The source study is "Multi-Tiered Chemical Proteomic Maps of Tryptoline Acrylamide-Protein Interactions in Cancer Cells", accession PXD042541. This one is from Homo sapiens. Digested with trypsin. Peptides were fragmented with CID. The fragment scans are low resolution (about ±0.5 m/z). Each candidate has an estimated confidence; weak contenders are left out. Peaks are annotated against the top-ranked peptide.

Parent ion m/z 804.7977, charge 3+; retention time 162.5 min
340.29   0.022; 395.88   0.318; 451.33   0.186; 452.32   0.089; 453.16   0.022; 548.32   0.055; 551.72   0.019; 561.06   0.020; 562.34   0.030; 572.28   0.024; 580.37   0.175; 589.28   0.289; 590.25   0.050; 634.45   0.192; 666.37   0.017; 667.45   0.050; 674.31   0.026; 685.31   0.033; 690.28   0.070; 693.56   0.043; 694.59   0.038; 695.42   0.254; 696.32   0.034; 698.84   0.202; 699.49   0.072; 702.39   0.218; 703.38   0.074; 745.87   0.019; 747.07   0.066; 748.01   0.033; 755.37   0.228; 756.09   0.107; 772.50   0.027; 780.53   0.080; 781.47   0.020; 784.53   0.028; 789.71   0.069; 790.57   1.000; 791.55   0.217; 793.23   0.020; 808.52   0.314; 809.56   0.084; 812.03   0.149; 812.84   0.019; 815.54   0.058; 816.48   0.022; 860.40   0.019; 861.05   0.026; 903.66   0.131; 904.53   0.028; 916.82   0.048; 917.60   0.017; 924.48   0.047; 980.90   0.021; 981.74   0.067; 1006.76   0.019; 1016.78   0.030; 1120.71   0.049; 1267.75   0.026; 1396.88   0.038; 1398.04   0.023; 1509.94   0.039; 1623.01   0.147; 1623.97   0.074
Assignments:
451.33 y1 +K(tmtpro)
580.37 y2 +E
693.56 y3 +L
790.57 y4 +P
395.88 y4(2+)
903.66 y5 +L
1016.78 y6 +I
548.32 b2 +(tmtpro)-NE
695.42 b3 +F
808.52 b4 +I
1120.71 b7 +PTN
561.06 b7(2+)
1267.75 b8 +F
634.45 b8(2+)
1396.88 b9 +E
698.84 b9(2+)
1509.94 b10 +I
755.37 b10(2+)
1623.01 b11 +L
812.03 b11(2+)
981.74 b14(2+) +PLE
562.34 y2-H2O
772.50 y4-H2O
667.45 a3
780.53 a4
696.32 b3+i
791.55 y4+i
809.56 b4+i
904.53 y5+i
1398.04 b9+i
1623.97 b11+i
Call: (tmtpro)-NEFIPTNFEILPLEK(tmtpro), secure, 99%
Mods: a TMTpro tag on the N-terminus and a TMTpro tag on K15 | Elemental formula: C101[13C]14H180N20[15N]4O31 | Calculated mass: 2411.3597 Da | Precursor mass error: +4.8 ppm | Matched intensity: 71% | Protein's organism: Homo sapiens | Observed mass: 2411.371 Da | Order taken from the database: N1-E2, P5-N7